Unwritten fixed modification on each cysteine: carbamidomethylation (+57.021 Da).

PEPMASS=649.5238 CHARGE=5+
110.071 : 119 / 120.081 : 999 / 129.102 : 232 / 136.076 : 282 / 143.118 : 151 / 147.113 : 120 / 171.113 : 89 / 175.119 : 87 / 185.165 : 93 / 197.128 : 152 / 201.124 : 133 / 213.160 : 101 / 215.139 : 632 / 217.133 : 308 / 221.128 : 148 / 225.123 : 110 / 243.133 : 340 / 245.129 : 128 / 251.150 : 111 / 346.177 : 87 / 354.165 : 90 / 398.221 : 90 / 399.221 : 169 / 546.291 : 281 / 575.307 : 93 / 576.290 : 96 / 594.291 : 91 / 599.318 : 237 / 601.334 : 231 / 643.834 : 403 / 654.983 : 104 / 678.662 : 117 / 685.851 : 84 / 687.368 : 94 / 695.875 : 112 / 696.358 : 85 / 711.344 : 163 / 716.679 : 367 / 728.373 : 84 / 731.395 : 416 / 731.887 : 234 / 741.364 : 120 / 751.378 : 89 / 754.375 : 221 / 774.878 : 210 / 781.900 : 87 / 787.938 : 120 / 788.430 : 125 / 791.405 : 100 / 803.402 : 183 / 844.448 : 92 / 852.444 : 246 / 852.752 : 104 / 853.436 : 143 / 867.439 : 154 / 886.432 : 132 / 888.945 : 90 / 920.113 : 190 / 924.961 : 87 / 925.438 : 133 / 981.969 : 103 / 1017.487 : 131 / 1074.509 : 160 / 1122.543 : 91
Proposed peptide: IEPFTTFFLNANDGKFDHPDRTFSSIAR 90%
Molecular formula: C148H215N39O44
Precursor error: +1.3 ppm
Cleavages seen: 12 of 27
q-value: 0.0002
Protein match: Neurobeachin (Nbea, Q9EPN1)
Protein positions: 2382-2409
Organism: Mus musculus
Precursor neutral mass: 3242.583 Da
Ions assigned: {"120.081": "imm(F)", "215.139": "a2", "643.834": "y11^2+", "716.679": "y19^3+", "243.133": "b2", "217.133": "internal PF-CO", "754.375": "y20^3+", "774.878": "y13^2+", "803.402": "y21^3+", "1074.509": "y19^2+", "867.439": "y15^2+", "201.124": "internal SI", "1017.487": "y18^2+", "245.129": "internal PF", "741.364": "internal PFTTFF", "110.071": "imm(H)", "678.662": "y18^3+", "225.123": "b2-H2O", "654.983": "y17^3+", "981.969": "y17^2+", "575.307": "y10^2+", "594.291": "internal PFTTF", "1122.543": "y20-NH3^2+", "175.119": "y1", "346.177": "internal PFT", "924.961": "y16^2+"}

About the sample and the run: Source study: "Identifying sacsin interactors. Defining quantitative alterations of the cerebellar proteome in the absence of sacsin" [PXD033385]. The study's record names Homo sapiens and Mus musculus. Recorded for this sample: strain: C57BL/6; material: cerebellum; genotype: wild type; extract: whole tissue lysate (8 M urea); method: Orbitrap Exploris 480. Proteolytic enzyme: trypsin. Fragmented using HCD.